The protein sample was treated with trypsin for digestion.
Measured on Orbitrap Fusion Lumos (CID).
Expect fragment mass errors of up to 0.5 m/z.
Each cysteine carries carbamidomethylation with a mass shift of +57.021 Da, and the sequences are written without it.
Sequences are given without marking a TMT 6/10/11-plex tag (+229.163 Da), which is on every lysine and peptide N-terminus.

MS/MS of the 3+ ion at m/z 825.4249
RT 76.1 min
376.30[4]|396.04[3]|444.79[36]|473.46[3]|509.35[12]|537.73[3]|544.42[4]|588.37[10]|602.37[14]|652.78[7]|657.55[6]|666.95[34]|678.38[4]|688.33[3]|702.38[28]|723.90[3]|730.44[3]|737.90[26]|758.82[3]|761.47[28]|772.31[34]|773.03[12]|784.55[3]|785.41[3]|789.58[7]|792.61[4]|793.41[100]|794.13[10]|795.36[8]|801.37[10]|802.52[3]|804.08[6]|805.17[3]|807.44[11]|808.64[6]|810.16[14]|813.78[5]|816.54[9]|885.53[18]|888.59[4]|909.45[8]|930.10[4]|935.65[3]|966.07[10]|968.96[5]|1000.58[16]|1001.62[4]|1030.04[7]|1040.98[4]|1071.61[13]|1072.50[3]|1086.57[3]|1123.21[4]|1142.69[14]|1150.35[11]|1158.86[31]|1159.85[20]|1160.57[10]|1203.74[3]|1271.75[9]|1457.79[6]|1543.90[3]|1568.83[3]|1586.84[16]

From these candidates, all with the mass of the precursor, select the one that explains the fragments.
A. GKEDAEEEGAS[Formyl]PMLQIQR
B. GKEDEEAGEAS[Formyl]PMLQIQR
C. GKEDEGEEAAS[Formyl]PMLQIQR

C, which is GKEDEGEEAAS[Formyl]PMLQIQR.

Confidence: fairly confident, 90%
Fragment matches:
mz,ion
544.42,y4
657.55,y5
885.53,y7
1000.58,y8
1071.61,y9
1142.69,y10
1271.75,y11
1457.79,y13
1586.84,y14
793.41,y14++
888.59,b4
444.79,b4++
509.35,b5++
1203.74,b7
602.37,b7++
666.95,b8++
702.38,b9++
737.90,b10++
909.45,b13++
966.07,b14++
1030.04,b15++
1086.57,b16++
1568.83,y14-H2O
1001.62,y8 isotope
1072.50,y9 isotope